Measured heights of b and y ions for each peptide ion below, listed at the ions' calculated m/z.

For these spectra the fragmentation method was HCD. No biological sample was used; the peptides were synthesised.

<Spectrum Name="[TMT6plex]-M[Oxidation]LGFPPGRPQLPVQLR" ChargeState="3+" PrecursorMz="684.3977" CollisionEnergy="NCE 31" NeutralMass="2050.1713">
<mz_values>175.119 288.203 377.206 416.262 475.793 490.290 547.311 551.307 612.383 630.880 679.407 694.380 720.405 725.467 752.941 781.452 818.466 837.994 882.495 939.037 950.578</mz_values>
<intensity_values>669 70 160 30 130 90 100 380 220 180 999 470 170 80 100 519 190 649 310 240 799</intensity_values>
<assignment>"y1+" "y2+" "b1+" "y3+" "y8++" "b2+" "b3+" "b8++" "y5+" "y11++" "y12++" "b4+" "b11++" "y6+" "y13++" "y14++" "b13++" "y15++" "b14++" "b15++" "y8+"</assignment>
</Spectrum>

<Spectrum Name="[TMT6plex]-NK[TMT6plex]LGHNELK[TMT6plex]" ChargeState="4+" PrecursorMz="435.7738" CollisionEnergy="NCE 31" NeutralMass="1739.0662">
<mz_values>245.184 336.883 344.213 351.239 374.898 376.276 407.781 417.912 436.292 455.607 489.360 504.821 561.843 618.402 626.364 682.906 732.445 871.577</mz_values>
<intensity_values>20 200 10 100 410 999 150 310 989 30 619 679 120 190 90 10 110 30</intensity_values>
<assignment>"y2++" "b5+++" "b1+" "b2++" "b6+++" "y1+" "b3++" "b7+++" "b4++" "b8+++" "y2+" "b5++" "b6++" "y3+" "b7++" "b8++" "y4+" "b4+"</assignment>
</Spectrum>

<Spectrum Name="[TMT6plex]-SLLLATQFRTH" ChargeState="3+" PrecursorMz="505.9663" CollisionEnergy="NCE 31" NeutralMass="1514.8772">
<mz_values>156.077 257.124 280.651 317.202 344.680 395.204 413.226 430.286 430.722 487.264 543.370 560.294 630.387 656.454 680.911 688.353 727.492 789.400 828.539 860.437 956.598 973.521</mz_values>
<intensity_values>300 30 20 30 70 230 80 300 120 30 999 400 80 619 110 310 300 370 50 250 10 30</intensity_values>
<assignment>"y1+" "y2+" "y4++" "b1+" "y5++" "y6++" "y3+" "b2+" "y7++" "y8++" "b3+" "y4+" "b9++" "b4+" "b10++" "y5+" "b5+" "y6+" "b6+" "y7+" "b7+" "y8+"</assignment>
</Spectrum>

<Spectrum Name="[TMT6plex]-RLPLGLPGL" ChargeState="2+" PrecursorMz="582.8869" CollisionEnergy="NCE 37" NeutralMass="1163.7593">
<mz_values>132.102 189.123 286.176 355.250 383.760 386.271 399.260 440.303 488.829 499.355 517.340 666.419 709.492 766.514 879.598 1033.672</mz_values>
<intensity_values>10 40 999 30 250 90 20 300 120 40 120 10 20 230 340 10</intensity_values>
<assignment>"y1+" "y2+" "y3+" "b4++" "b5++" "b1+" "y4+" "b6++" "b7++" "b2+" "b8++" "y7+" "b4+" "b5+" "b6+" "b8+"</assignment>
</Spectrum>

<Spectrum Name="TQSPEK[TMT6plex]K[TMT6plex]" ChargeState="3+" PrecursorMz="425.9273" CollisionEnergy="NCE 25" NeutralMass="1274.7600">
<mz_values>230.114 317.146 367.270 376.276 431.792 480.318 523.834</mz_values>
<intensity_values>250 70 40 50 40 589 999</intensity_values>
<assignment>"b2+" "b3+" "y2++" "y1+" "y3++" "y4++" "y5++"</assignment>
</Spectrum>

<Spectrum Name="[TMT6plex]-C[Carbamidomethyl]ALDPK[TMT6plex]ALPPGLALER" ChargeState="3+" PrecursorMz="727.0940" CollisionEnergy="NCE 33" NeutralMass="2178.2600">
<mz_values>175.119 390.201 426.751 461.238 572.333 574.322 607.852 664.394 689.349 697.440 712.920 745.966 755.441 852.494 882.018 965.578 1003.081 1036.615</mz_values>
<intensity_values>80 40 20 30 80 30 80 180 599 10 10 999 20 100 10 20 10 10</intensity_values>
<assignment>"y1+" "b1+" "y8++" "b2+" "b6++" "b3+" "b7++" "b8++" "b4+" "y11++" "b9++" "y12++" "y7+" "y8+" "b13++" "y9+" "b15++" "y10+"</assignment>
</Spectrum>

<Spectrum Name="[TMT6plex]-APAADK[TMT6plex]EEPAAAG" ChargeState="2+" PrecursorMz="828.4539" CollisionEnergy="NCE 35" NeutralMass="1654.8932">
<mz_values>147.076 218.114 301.207 386.203 398.260 469.297 506.813 540.334 571.335 635.856 655.361 678.354 684.382 719.901 755.419 790.938 1001.547 1116.573 1141.662 1187.611 1270.704 1355.700</mz_values>
<intensity_values>10 30 999 120 30 90 60 60 210 649 310 50 130 360 380 180 180 80 30 30 60 270</intensity_values>
<assignment>"y2+" "y3+" "b1+" "y5+" "b2+" "b3+" "b6++" "b4+" "b7++" "b8++" "b5+" "y12++" "b9++" "b10++" "b11++" "b12++" "y8+" "y9+" "b7+" "y10+" "b8+" "y12+"</assignment>
</Spectrum>

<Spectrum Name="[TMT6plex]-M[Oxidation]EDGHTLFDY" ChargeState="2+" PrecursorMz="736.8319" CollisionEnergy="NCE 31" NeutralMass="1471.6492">
<mz_values>182.081 297.108 377.206 408.181 444.177 458.705 506.248 515.247 588.781 621.275 646.295 678.297 815.356 852.389 916.403 1029.487</mz_values>
<intensity_values>60 100 20 569 50 999 330 210 110 160 360 170 170 100 80 40</intensity_values>
<assignment>"y1+" "y2+" "b1+" "b5++" "y3+" "b6++" "b2+" "b7++" "b8++" "b3+" "b9++" "b4+" "b5+" "y7+" "b6+" "b7+"</assignment>
</Spectrum>

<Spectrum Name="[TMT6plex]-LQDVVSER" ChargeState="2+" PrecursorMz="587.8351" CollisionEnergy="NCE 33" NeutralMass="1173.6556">
<mz_values>175.119 304.162 343.254 391.194 471.313 490.262 586.340 589.330 685.408 704.357 784.477 832.416 871.509 1000.551</mz_values>
<intensity_values>679 30 230 50 110 60 999 819 350 90 260 160 110 150</intensity_values>
<assignment>"y1+" "y2+" "b1+" "y3+" "b2+" "y4+" "b3+" "y5+" "b4+" "y6+" "b5+" "y7+" "b6+" "b7+"</assignment>
</Spectrum>

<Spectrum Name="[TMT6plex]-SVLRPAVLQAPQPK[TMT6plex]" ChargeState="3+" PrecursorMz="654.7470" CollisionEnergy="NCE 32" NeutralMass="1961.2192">
<mz_values>237.168 317.202 343.232 349.724 376.276 385.242 416.271 473.328 476.811 529.355 533.353 597.382 601.387 632.901 681.427 685.456 698.440 745.456 769.477 773.985 823.519 897.536 952.614 1010.620 1065.698 1193.757 1264.794 1277.778 1489.905</mz_values>
<intensity_values>30 60 80 210 100 50 30 999 40 20 110 599 60 629 70 40 629 360 130 40 50 40 40 40 50 90 190 30 70</intensity_values>
<assignment>"y2++" "b1+" "b4++" "y4++" "y1+" "y5++" "b2+" "y2+" "b7++" "b3+" "b8++" "b9++" "y3+" "b10++" "b11++" "b4+" "y4+" "b12++" "y5+" "y12++" "y13++" "y6+" "b7+" "y7+" "b8+" "b9+" "b10+" "y10+" "b12+"</assignment>
</Spectrum>

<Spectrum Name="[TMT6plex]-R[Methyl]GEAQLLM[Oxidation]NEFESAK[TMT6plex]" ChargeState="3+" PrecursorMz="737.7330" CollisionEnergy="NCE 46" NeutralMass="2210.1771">
<mz_values>229.158 293.679 329.198 376.276 393.227 400.287 447.313 449.769 457.308 506.311 534.345 579.829 586.351 657.388 663.387 785.447 810.456 898.531 939.498 1011.615 1053.541</mz_values>
<intensity_values>20 130 90 470 999 70 290 500 20 240 480 10 120 120 220 410 120 180 20 60 20</intensity_values>
<assignment>"b2++" "b3++" "b4++" "y1+" "b5++" "b1+" "y2+" "b6++" "b2+" "b7++" "y3+" "b8++" "b3+" "b4+" "y4+" "b5+" "y5+" "b6+" "y6+" "b7+" "y7+"</assignment>
</Spectrum>